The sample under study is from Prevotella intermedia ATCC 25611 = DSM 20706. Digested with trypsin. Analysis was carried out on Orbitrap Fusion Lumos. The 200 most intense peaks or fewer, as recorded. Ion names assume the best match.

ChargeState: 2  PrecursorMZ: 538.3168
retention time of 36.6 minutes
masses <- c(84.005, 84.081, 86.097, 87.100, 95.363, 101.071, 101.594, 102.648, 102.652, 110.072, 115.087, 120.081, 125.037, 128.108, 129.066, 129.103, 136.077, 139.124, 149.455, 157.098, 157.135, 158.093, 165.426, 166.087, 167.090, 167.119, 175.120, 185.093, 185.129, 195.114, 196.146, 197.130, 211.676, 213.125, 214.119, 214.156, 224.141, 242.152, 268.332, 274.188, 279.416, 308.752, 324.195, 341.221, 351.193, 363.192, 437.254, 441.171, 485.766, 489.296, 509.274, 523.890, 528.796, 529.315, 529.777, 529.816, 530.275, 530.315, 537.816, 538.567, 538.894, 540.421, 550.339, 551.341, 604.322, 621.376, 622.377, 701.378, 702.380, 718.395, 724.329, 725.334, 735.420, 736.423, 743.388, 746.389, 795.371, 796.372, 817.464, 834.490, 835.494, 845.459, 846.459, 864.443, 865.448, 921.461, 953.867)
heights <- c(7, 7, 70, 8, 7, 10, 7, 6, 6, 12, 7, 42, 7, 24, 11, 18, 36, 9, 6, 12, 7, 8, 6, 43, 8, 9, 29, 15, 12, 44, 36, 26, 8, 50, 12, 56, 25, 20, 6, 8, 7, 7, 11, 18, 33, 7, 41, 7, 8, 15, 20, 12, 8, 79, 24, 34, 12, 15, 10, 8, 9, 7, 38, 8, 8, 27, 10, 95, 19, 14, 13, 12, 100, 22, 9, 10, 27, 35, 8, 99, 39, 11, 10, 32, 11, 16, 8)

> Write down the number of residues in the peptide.
Residue count: 9.

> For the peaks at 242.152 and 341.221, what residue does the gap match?
Spacing 99.069 -> valine (V), residue mass 99.068.

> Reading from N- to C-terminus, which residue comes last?
It is arginine (R).

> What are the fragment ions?
86.097 -> imm L/I; 87.100 -> imm L/I+i; 101.071 -> a1; 136.077 -> imm Y; 157.135 -> int(AL-28); 158.093 -> y1-17; 175.120 -> y1; 185.129 -> int(AL); 214.119 -> int(VN); 214.156 -> a2; 224.141 -> b2-18; 242.152 -> b2; 274.188 -> y2; 324.195 -> b3-17; 341.221 -> b3; 437.254 -> y3; 509.274 -> b5-17; 529.315 -> precursor-18(2+); 529.816 -> precursor-18(2+)+i; 530.315 -> precursor-18(2+)+2i; 550.339 -> y4; 551.341 -> y4+i; 621.376 -> y5; 622.377 -> y5+i; 718.395 -> y6-17; 735.420 -> y6; 736.423 -> y6+i; 817.464 -> y7-17; 834.490 -> y7; 835.494 -> y7+i

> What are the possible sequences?
QLVNALYVR, probability 99%